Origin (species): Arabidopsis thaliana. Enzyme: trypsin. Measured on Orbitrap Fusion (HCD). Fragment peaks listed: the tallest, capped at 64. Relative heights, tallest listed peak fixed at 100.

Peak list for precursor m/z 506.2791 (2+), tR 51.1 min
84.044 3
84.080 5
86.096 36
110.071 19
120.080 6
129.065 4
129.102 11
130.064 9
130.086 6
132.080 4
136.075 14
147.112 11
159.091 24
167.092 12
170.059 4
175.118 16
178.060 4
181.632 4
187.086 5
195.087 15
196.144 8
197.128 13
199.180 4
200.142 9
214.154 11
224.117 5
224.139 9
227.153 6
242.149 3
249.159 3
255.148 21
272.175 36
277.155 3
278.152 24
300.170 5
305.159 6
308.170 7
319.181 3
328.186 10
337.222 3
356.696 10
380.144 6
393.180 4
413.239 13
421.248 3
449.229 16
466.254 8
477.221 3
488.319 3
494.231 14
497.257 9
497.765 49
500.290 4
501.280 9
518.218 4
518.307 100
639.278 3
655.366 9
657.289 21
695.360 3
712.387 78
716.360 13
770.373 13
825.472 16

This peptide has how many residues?
A total of 8 residues.

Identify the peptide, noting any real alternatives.
WLGHPVFR
Est. probability: 0.99

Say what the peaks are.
[(86.096, "imm(L/I)"), (110.071, "imm(H)"), (120.080, "imm(F)"), (159.091, "imm(W)"), (167.092, "internal GH-CO"), (175.118, "y1"), (195.087, "internal GH"), (197.128, "internal PV"), (272.175, "a2"), (300.170, "b2"), (305.159, "y2-NH3"), (308.170, "internal LGH"), (328.186, "y5++"), (356.696, "y6++"), (413.239, "y7++"), (497.765, "precursor-NH3++"), (501.280, "y4-NH3"), (518.307, "y4"), (655.366, "y5"), (695.360, "y6-NH3"), (712.387, "y6"), (825.472, "y7")]